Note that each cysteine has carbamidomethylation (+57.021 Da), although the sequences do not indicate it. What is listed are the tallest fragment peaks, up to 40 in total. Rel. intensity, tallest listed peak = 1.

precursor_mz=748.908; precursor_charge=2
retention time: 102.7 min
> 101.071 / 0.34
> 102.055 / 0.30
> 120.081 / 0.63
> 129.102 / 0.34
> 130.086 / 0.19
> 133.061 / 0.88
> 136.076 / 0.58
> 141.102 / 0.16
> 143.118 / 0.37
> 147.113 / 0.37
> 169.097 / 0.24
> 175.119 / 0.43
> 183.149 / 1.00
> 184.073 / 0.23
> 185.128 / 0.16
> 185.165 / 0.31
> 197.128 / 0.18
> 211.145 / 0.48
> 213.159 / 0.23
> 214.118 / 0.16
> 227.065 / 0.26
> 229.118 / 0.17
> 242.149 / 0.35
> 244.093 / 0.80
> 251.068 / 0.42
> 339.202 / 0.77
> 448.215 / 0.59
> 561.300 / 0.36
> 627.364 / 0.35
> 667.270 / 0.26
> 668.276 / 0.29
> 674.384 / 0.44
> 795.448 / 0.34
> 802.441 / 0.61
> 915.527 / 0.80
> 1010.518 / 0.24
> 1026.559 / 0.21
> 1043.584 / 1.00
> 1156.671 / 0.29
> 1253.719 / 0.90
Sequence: DQPIQLQLLGSER
Assignment confidence: 99%
Matched intensity: 60% | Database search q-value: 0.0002 | Protein's organism: Chlorella vulgaris | Observed mass: 1495.801 Da
Peak annotations: 101.071 = imm Q; 102.055 = imm E; 175.119 = y1; 183.149 = internal-PI-CO; 211.145 = internal-PI; 227.065 = b2-NH3; 242.149 = internal-IQ; 244.093 = b2; 339.202 = internal-QPI; 448.215 = y4; 561.300 = y5; 627.364 = y11++; 674.384 = y6; 802.441 = y7; 915.527 = y8; 1026.559 = y9-NH3; 1043.584 = y9; 1156.671 = y10; 1253.719 = y11

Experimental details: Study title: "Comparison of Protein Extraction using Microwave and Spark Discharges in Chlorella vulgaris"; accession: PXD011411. This one is from Chlorella vulgaris. The study compares protein extraction from the green alga Chlorella vulgaris by classical microwave treatment and by a self-developed spark discharge (plasma), and looks at protein modifications to judge which method is gentler. Proteins were recovered from the supernatant and the pellet, processed either directly after treatment or after 2 h incubation on ice. Conditions of this sample: material: whole cells; treatment: spark discharge; extract: pellet; time: directly processed. Proteins were digested with trypsin. Measured on Q Exactive (HCD).